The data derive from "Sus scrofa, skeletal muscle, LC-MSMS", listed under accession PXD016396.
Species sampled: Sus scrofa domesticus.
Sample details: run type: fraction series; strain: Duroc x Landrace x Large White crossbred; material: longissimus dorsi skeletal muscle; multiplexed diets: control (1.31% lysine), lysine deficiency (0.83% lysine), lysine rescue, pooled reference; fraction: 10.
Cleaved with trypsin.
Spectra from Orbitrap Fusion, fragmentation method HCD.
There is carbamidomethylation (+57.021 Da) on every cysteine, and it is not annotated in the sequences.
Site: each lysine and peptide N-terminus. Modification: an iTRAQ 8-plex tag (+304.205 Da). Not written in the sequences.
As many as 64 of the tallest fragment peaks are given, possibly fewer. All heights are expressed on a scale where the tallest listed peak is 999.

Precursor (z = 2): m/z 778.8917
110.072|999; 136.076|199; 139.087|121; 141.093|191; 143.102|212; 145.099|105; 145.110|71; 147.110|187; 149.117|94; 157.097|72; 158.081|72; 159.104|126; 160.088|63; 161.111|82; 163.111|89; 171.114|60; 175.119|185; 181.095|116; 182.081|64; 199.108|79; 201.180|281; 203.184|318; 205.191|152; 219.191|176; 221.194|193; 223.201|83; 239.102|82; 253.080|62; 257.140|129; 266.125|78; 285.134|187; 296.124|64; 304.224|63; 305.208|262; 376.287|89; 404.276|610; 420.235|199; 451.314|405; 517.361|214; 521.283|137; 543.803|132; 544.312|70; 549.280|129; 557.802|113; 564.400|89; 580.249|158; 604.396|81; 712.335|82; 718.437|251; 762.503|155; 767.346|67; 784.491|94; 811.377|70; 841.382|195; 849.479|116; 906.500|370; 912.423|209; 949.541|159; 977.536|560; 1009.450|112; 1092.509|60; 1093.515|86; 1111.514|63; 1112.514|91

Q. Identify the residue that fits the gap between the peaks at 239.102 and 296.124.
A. Delta = 57.022; match: glycine (G) (residue mass 57.021).

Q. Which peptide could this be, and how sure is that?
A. {"VLSNMGAHFGGY": 0.99}

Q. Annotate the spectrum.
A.
m/z 110.072: Imm-H
m/z 136.076: Imm-Y
m/z 182.081: y1
m/z 239.102: y2
m/z 266.125: int(GAH)
m/z 296.124: y3
m/z 376.287: a1
m/z 404.276: b1
m/z 517.361: b2
m/z 557.802: b8(2+)
m/z 580.249: y5
m/z 604.396: b3
m/z 718.437: b4
m/z 849.479: b5
m/z 906.500: b6
m/z 949.541: a7
m/z 977.536: b7